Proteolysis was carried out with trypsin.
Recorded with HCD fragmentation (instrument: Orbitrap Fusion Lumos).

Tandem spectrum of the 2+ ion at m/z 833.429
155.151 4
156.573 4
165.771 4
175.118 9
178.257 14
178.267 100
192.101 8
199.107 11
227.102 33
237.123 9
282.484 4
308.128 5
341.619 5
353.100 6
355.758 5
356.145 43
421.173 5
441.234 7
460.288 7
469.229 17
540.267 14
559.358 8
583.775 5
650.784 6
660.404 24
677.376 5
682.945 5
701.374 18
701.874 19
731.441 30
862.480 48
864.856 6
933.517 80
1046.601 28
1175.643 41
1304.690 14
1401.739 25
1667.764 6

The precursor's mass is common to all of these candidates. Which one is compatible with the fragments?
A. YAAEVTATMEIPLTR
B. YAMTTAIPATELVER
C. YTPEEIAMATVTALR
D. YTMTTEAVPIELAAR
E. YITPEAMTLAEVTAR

YTPEEIAMATVTALR, choice C.

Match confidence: 99%
Fragment matches:
| m/z | ion |
|---|---|
| 175.118 | y1+ |
| 199.107 | int TP |
| 227.102 | int PE |
| 237.123 | a2+ |
| 356.145 | int PEE |
| 460.288 | y4+ |
| 469.229 | int PEEI |
| 540.267 | int PEEIA |
| 559.358 | y5+ |
| 660.404 | y6+ |
| 701.374 | y13++ |
| 701.874 | y13++ isotope |
| 731.441 | y7+ |
| 862.480 | y8+ |
| 933.517 | y9+ |
| 1046.601 | y10+ |
| 1175.643 | y11+ |
| 1304.690 | y12+ |
| 1401.739 | y13+ |